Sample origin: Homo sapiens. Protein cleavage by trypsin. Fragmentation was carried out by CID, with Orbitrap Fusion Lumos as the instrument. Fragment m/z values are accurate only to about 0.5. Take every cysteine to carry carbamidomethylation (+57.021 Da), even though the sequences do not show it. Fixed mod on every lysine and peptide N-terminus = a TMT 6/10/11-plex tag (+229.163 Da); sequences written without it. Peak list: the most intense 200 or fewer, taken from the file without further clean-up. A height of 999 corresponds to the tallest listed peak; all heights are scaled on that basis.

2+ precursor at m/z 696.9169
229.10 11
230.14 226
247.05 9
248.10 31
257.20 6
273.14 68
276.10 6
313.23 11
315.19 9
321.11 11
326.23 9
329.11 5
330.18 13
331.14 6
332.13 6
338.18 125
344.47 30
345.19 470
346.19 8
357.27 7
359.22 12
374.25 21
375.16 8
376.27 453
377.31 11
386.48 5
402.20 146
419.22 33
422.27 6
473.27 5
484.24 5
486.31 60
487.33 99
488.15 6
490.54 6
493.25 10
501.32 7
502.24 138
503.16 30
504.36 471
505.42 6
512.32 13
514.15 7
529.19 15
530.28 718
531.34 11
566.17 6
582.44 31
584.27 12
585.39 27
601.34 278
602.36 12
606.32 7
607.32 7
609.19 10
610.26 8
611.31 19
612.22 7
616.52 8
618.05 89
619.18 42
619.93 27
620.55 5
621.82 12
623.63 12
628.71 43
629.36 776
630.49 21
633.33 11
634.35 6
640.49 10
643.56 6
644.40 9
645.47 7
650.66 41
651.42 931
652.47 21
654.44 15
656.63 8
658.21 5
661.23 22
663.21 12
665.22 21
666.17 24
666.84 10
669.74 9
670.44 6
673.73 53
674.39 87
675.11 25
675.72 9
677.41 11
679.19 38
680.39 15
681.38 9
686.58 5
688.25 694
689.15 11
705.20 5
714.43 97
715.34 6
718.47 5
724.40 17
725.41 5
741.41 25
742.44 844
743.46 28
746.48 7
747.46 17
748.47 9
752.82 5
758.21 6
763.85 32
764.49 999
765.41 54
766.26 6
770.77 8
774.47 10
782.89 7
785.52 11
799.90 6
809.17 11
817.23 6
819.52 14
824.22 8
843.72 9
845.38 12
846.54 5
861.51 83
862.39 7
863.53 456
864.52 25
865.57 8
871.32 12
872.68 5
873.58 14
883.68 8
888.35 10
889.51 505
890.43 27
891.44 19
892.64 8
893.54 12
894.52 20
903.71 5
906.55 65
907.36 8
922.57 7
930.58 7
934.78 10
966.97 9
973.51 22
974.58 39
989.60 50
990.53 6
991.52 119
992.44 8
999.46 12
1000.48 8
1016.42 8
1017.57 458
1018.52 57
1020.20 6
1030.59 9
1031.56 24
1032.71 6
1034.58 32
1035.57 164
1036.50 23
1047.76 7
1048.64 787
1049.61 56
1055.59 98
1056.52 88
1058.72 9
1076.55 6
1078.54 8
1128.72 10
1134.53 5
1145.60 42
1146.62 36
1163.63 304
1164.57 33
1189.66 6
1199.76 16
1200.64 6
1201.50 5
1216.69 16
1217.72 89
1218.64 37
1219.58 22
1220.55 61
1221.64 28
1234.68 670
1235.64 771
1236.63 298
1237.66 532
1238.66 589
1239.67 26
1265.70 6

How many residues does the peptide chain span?
8 residues.

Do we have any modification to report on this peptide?
Nope.

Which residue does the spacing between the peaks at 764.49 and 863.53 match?
That is a gap of 99.04, so it matches valine (V) (residue mass 99.07).

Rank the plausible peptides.
DGQVLFQK, 99%

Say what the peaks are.
764.49 (y4), 651.42 (y3), 742.44 (b5), 1048.64 (y7), 629.36 (b4), 530.28 (b3), 688.25 (precursor-18(2+)), 889.51 (b6), 504.36 (y2), 345.19 (b1), 1017.57 (b7), 863.53 (y5), 376.27 (y1), 601.34 (a4), 402.20 (b2), 502.24 (a3), 991.52 (y6), 487.33 (y2-17), 714.43 (a5), 861.51 (a6), 486.31 (y2-18), 1018.52 (b7 13C), 1049.61 (y7 13C), 765.41 (y4 13C), 989.60 (a7), 974.58 (y6-17), 743.46 (b5 13C), 890.43 (b6 13C), 864.52 (y5 13C), 1031.56 (y7-17), 374.25 (a2), 652.47 (y3 13C), 630.49 (b4 13C), 377.31 (y1 13C), 531.34 (b3 13C), 992.44 (y6 13C), 505.42 (y2 13C), 1032.71 (y7-17 13C), 488.15 (y2-17 13C)

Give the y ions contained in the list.
y1, y2, y3, y4, y5, y6 and y7.

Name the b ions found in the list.
b1, b2, b3, b4, b5, b6 and b7.

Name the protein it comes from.
Ras association domain-containing protein 5 (RASSF5, Q8WWW0), residues 327 to 334.

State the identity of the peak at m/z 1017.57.
It is b7 at m/z 1017.57: the first 7 residues (DGQVLFQ), charge 1+.